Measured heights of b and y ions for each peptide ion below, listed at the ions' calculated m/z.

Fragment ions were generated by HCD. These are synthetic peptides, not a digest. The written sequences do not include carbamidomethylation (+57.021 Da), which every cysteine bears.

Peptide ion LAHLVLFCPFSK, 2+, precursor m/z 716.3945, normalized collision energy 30
[
MZ: 147.113; ab: 19; id: y1
MZ: 185.128; ab: 2; id: b2
MZ: 234.145; ab: 22; id: y2
MZ: 322.187; ab: 100; id: b3
MZ: 381.213; ab: 2; id: y3
MZ: 435.271; ab: 39; id: b4
MZ: 478.266; ab: 47; id: y4
MZ: 534.340; ab: 34; id: b5
MZ: 624.334; ab: 59; id: y10 2+
MZ: 638.297; ab: 20; id: y5
MZ: 647.424; ab: 17; id: b6
MZ: 659.852; ab: 11; id: y11 2+
MZ: 785.365; ab: 31; id: y6
MZ: 794.492; ab: 10; id: b7
MZ: 898.449; ab: 49; id: y7
MZ: 954.523; ab: 11; id: b8
MZ: 997.518; ab: 81; id: y8
MZ: 1110.602; ab: 42; id: y9
]

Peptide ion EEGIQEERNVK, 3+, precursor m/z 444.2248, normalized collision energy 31
[
MZ: 147.113; ab: 19; id: y1
MZ: 246.181; ab: 3; id: y2
MZ: 258.666; ab: 2; id: y4 2+
MZ: 259.092; ab: 3; id: b2
MZ: 323.188; ab: 13; id: y5 2+
MZ: 387.709; ab: 25; id: y6 2+
MZ: 451.738; ab: 76; id: y7 2+
MZ: 508.280; ab: 14; id: y8 2+
MZ: 516.325; ab: 4; id: y4
MZ: 536.791; ab: 100; id: y9 2+
MZ: 601.312; ab: 10; id: y10 2+
MZ: 645.368; ab: 4; id: y5
MZ: 774.410; ab: 12; id: y6
MZ: 902.469; ab: 10; id: y7
]

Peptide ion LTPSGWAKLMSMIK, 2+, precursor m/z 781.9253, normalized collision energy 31
[
MZ: 147.113; ab: 11; id: y1
MZ: 215.139; ab: 10; id: b2
MZ: 260.197; ab: 5; id: y2
MZ: 582.817; ab: 4; id: y10 2+
MZ: 609.310; ab: 2; id: y5
MZ: 626.333; ab: 7; id: y11 2+
MZ: 642.325; ab: 2; id: b6
MZ: 674.859; ab: 100; id: y12 2+
MZ: 722.394; ab: 8; id: y6
MZ: 725.383; ab: 14; id: y13 2+
MZ: 850.489; ab: 5; id: y7
MZ: 921.526; ab: 10; id: y8
MZ: 954.541; ab: 2; id: b9
MZ: 1107.605; ab: 3; id: y9
MZ: 1164.627; ab: 4; id: y10
MZ: 1251.659; ab: 4; id: y11
MZ: 1348.712; ab: 13; id: y12
]

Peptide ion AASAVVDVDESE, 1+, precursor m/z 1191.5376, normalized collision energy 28
[
MZ: 143.081; ab: 1; id: b2
MZ: 148.060; ab: 1; id: y1
MZ: 230.114; ab: 6; id: b3
MZ: 235.092; ab: 5; id: y2
MZ: 301.151; ab: 36; id: b4
MZ: 364.135; ab: 3; id: y3
MZ: 400.219; ab: 100; id: b5
MZ: 479.162; ab: 5; id: y4
MZ: 499.287; ab: 38; id: b6
MZ: 614.314; ab: 62; id: b7
MZ: 693.257; ab: 5; id: y6
MZ: 713.383; ab: 23; id: b8
MZ: 792.326; ab: 11; id: y7
MZ: 828.410; ab: 10; id: b9
MZ: 891.394; ab: 2; id: y8
MZ: 957.452; ab: 7; id: b10
MZ: 962.431; ab: 1; id: y9
MZ: 1044.484; ab: 3; id: b11
MZ: 1049.463; ab: 1; id: y10
]

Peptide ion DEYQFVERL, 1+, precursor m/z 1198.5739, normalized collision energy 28
[
MZ: 245.077; ab: 4; id: b2
MZ: 288.203; ab: 32; id: y2
MZ: 408.140; ab: 7; id: b3
MZ: 536.199; ab: 16; id: b4
MZ: 663.382; ab: 7; id: y5
MZ: 683.267; ab: 23; id: b5
MZ: 782.336; ab: 14; id: b6
MZ: 791.441; ab: 4; id: y6
MZ: 954.504; ab: 51; id: y7
MZ: 1067.479; ab: 23; id: b8
MZ: 1083.547; ab: 100; id: y8
]

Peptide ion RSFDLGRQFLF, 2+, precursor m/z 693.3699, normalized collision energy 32
[
MZ: 166.086; ab: 20; id: y1
MZ: 279.170; ab: 11; id: y2
MZ: 391.209; ab: 3; id: b3
MZ: 416.725; ab: 10; id: b7 2+
MZ: 480.754; ab: 5; id: b8 2+
MZ: 506.236; ab: 100; id: b4
MZ: 554.288; ab: 7; id: b9 2+
MZ: 554.297; ab: 7; id: y4
MZ: 610.830; ab: 12; id: b10 2+
MZ: 619.320; ab: 6; id: b5
MZ: 676.341; ab: 6; id: b6
MZ: 767.420; ab: 4; id: y6
MZ: 880.504; ab: 91; id: y7
MZ: 995.531; ab: 6; id: y8
MZ: 1229.631; ab: 5; id: y10
]

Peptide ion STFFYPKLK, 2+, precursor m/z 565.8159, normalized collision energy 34
[
MZ: 147.113; ab: 17; id: y1
MZ: 189.087; ab: 24; id: b2
MZ: 260.197; ab: 24; id: y2
MZ: 324.708; ab: 2; id: y5 2+
MZ: 336.155; ab: 11; id: b3
MZ: 388.292; ab: 11; id: y3
MZ: 471.776; ab: 9; id: y7 2+
MZ: 483.224; ab: 3; id: b4
MZ: 485.345; ab: 100; id: y4
MZ: 522.300; ab: 3; id: y8 2+
MZ: 648.408; ab: 62; id: y5
MZ: 795.476; ab: 46; id: y6
MZ: 942.545; ab: 31; id: y7
MZ: 984.519; ab: 2; id: b8
]

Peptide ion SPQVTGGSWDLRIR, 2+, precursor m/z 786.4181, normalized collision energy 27
[
MZ: 175.119; ab: 26; id: y1
MZ: 185.092; ab: 6; id: b2
MZ: 288.203; ab: 7; id: y2
MZ: 313.151; ab: 11; id: b3
MZ: 412.219; ab: 22; id: b4
MZ: 513.267; ab: 14; id: b5
MZ: 557.388; ab: 100; id: y4
MZ: 570.288; ab: 3; id: b6
MZ: 627.310; ab: 3; id: b7
MZ: 630.346; ab: 4; id: y11 2+
MZ: 672.415; ab: 3; id: y5
MZ: 694.376; ab: 24; id: y12 2+
MZ: 714.342; ab: 6; id: b8
MZ: 742.902; ab: 17; id: y13 2+
MZ: 858.494; ab: 5; id: y6
MZ: 1002.548; ab: 4; id: y8
MZ: 1015.448; ab: 45; id: b10
MZ: 1059.569; ab: 12; id: y9
MZ: 1160.617; ab: 16; id: y10
MZ: 1259.686; ab: 10; id: y11
MZ: 1284.633; ab: 6; id: b12
MZ: 1397.717; ab: 9; id: b13
]

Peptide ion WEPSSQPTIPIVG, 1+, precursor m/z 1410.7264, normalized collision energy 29
[
MZ: 316.129; ab: 9; id: b2
MZ: 385.245; ab: 53; id: y4
MZ: 696.429; ab: 48; id: y7
MZ: 715.305; ab: 34; id: b6
MZ: 913.405; ab: 13; id: b8
MZ: 1026.489; ab: 100; id: b9
MZ: 1095.604; ab: 18; id: y11
MZ: 1236.626; ab: 7; id: b11
MZ: 1335.694; ab: 7; id: b12
]

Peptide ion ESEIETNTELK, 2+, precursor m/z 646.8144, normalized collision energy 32
[
MZ: 147.113; ab: 7; id: y1
MZ: 217.082; ab: 13; id: b2
MZ: 260.197; ab: 12; id: y2
MZ: 346.124; ab: 21; id: b3
MZ: 389.239; ab: 5; id: y3
MZ: 459.209; ab: 1; id: b4
MZ: 474.256; ab: 2; id: y8 2+
MZ: 490.287; ab: 11; id: y4
MZ: 604.330; ab: 16; id: y5
MZ: 705.378; ab: 60; id: y6
MZ: 834.420; ab: 100; id: y7
MZ: 947.504; ab: 41; id: y8
MZ: 1076.547; ab: 12; id: y9
MZ: 1163.579; ab: 3; id: y10
]

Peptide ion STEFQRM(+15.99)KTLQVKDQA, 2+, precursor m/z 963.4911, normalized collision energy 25
[
MZ: 333.140; ab: 3; id: y3
MZ: 461.235; ab: 30; id: y4
MZ: 560.304; ab: 15; id: y5
MZ: 688.362; ab: 11; id: y6
MZ: 733.377; ab: 16; id: b12 2+
MZ: 797.424; ab: 59; id: b13 2+
MZ: 801.446; ab: 7; id: y7
MZ: 804.930; ab: 9; id: y13 2+
MZ: 854.938; ab: 100; id: b14 2+
MZ: 869.451; ab: 5; id: y14 2+
MZ: 902.494; ab: 9; id: y8
MZ: 918.967; ab: 56; id: b15 2+
MZ: 1024.488; ab: 9; id: b8
MZ: 1238.620; ab: 11; id: b10
MZ: 1366.678; ab: 10; id: b11
MZ: 1465.747; ab: 11; id: b12
]

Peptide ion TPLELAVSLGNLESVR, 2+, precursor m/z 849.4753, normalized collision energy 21
[
MZ: 175.119; ab: 14; id: y1
MZ: 199.108; ab: 3; id: b2
MZ: 274.187; ab: 4; id: y2
MZ: 312.192; ab: 7; id: b3
MZ: 361.219; ab: 22; id: y3
MZ: 441.234; ab: 23; id: b4
MZ: 490.262; ab: 15; id: y4
MZ: 537.301; ab: 1; id: y10 2+
MZ: 554.318; ab: 33; id: b5
MZ: 603.346; ab: 8; id: y5
MZ: 625.356; ab: 49; id: b6
MZ: 629.362; ab: 1; id: y12 2+
MZ: 693.883; ab: 1; id: y13 2+
MZ: 717.389; ab: 24; id: y6
MZ: 724.424; ab: 69; id: b7
MZ: 750.425; ab: 6; id: y14 2+
MZ: 774.410; ab: 97; id: y7
MZ: 798.951; ab: 7; id: y15 2+
MZ: 811.456; ab: 19; id: b8
MZ: 887.495; ab: 34; id: y8
MZ: 924.540; ab: 20; id: b9
MZ: 974.527; ab: 100; id: y9
MZ: 981.562; ab: 11; id: b10
MZ: 1073.595; ab: 45; id: y10
MZ: 1095.604; ab: 4; id: b11
MZ: 1144.632; ab: 37; id: y11
MZ: 1208.688; ab: 7; id: b12
MZ: 1257.716; ab: 16; id: y12
MZ: 1337.731; ab: 9; id: b13
MZ: 1386.759; ab: 7; id: y13
MZ: 1424.763; ab: 2; id: b14
MZ: 1499.843; ab: 2; id: y14
MZ: 1523.832; ab: 5; id: b15
]